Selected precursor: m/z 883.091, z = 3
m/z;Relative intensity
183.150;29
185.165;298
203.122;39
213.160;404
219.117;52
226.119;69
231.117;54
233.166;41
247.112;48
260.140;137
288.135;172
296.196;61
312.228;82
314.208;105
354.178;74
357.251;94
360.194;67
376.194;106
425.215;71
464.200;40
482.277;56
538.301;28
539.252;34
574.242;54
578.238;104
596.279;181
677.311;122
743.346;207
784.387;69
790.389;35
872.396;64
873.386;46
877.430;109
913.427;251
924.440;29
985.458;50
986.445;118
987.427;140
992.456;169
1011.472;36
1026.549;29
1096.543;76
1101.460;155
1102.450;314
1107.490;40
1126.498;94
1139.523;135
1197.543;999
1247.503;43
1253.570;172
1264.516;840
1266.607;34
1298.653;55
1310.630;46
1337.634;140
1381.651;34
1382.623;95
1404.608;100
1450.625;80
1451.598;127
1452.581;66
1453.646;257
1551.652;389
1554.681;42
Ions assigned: 985.458 (y(8)), 1197.543 (y(10) +PD), 1310.630 (y(11) +I), 1381.651 (y(12) +A), 574.242 (b(5)), 784.387 (b(7) +PI), 913.427 (b(8) +E), 1266.607 (b(11) +PQQ), 1337.634 (b(12) +A), 992.456 (b(9)-18), 877.430 (precursor-17^3), 354.178 (internal PQQ), 425.215 (internal PQQA), 538.301 (internal PQQAI)
First choice: GTK[Carbamidomethyl]DDPIEPQQAIPDAQSFEFEK - less likely or [Carbamidomethyl]-GTKDDPIEPQQAIPDAQSFEFEK - less likely

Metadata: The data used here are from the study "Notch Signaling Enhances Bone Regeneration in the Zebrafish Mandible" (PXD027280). Material from Danio rerio was analysed. Conditions of this sample: material: regenerating mandible tissue. enzyme=trypsin. Instrument = Q Exactive HF. Where isotope peaks gave a fragment's charge, it was converted to its singly charged m/z.